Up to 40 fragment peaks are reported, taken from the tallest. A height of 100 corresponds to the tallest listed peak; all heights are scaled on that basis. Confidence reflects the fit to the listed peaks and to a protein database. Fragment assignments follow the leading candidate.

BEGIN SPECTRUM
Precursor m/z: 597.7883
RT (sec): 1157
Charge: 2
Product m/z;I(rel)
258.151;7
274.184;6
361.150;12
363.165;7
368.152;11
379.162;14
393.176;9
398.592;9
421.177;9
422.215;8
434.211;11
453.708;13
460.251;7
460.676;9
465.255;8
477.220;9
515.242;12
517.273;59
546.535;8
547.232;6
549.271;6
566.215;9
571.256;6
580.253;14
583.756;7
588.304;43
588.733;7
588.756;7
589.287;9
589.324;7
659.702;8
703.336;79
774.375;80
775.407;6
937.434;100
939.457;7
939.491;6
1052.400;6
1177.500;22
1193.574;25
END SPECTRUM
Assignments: 274.184 (y2+); 460.251 (y4+); 517.273 (y5+); 588.304 (y6+); 703.336 (y7+); 774.375 (y8+); 937.434 (y9+); 589.287 (precursor-NH3++)
Best hit: SGIYADAGGQ[Deamidated]VR
Confidence: high, 95%
Modifications: deamidation on Q10
Chemical formula: C50H79N15O19
Precursor mass error: -4.7 ppm
Matched intensity: 56%
Bonds covered: 7 of 11
Source protein: Stalk cross-band protein StpB (stpB, A0A0H3CAY8)
Protein's organism: Caulobacter vibrioides
Precursor neutral mass: 1193.562 Da

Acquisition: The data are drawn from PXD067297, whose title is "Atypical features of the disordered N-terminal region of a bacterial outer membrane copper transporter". Origin (species): Caulobacter vibrioides NA1000. Recorded for this sample: strain: NA1000; medium: PYE. The enzyme used for digestion was trypsin. Acquisition instrument: timsTOF Pro.